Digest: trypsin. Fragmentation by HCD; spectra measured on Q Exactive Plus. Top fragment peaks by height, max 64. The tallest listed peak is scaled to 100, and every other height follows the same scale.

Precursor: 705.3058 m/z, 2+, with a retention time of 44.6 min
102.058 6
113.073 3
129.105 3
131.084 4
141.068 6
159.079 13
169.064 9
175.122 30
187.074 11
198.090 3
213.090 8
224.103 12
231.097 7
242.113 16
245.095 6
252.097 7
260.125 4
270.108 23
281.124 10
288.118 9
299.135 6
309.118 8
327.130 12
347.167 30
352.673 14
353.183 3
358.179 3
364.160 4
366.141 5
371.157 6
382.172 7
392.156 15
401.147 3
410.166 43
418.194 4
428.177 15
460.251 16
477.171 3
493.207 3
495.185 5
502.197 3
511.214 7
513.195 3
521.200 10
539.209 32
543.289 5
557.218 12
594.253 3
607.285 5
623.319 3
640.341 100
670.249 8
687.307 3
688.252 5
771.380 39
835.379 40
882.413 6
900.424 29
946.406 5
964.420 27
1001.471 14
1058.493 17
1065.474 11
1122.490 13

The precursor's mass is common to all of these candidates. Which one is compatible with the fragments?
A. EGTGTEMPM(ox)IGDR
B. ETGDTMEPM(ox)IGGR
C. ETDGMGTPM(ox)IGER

A. Looking at matched b and y ions, we get 10 for A, 4 for B and 2 for C.

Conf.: 99%
Fragment annotation: a3 = 260.125, b3-18 = 270.108, b3 = 288.118, b4-18 = 327.130, y3 = 347.167, y6(2+) = 352.673, internal-PM(ox)I = 358.179, y7(2+) = 418.194, b5-18 = 428.177, y4 = 460.251, y5-64 = 543.289, b6-18 = 557.218, y5 = 607.285, y6-64 = 640.341, y6-17 = 687.307, y7-64 = 771.380, y7 = 835.379, y8-64 = 900.424, y8-18 = 946.406, y8 = 964.420, y9-64 = 1001.471, y10-64 = 1058.493, y9 = 1065.474, y10 = 1122.490